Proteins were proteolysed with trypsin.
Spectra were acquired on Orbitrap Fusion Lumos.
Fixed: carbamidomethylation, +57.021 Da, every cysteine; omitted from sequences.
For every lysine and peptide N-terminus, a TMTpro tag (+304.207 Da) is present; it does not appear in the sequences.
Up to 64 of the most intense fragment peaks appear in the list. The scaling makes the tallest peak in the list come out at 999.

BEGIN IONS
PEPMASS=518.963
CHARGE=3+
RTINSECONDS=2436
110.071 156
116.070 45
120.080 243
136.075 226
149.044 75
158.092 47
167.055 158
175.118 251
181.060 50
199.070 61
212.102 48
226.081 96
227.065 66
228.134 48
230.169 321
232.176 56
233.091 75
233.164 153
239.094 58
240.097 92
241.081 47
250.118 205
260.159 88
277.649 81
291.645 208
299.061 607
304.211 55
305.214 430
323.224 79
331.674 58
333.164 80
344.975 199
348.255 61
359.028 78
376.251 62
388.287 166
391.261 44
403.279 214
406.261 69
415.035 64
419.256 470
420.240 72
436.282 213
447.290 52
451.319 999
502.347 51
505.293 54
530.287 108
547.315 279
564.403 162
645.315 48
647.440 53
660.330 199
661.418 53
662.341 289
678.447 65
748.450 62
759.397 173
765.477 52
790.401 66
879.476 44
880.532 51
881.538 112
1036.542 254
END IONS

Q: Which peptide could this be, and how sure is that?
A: NQDQSNLK
Posterior probability: 0.99

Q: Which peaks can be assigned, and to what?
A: whole tag (305.214); a1 (391.261); b1 (419.256); y1 (451.319); b2-NH3 (530.287); b2 (547.315); y2 (564.403); b3-NH3 (645.315); y3-NH3 (661.418); b3 (662.341); y3 (678.447); y4-NH3 (748.450); y4 (765.477); b4 (790.401)

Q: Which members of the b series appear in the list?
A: b1, b2, b3 and b4.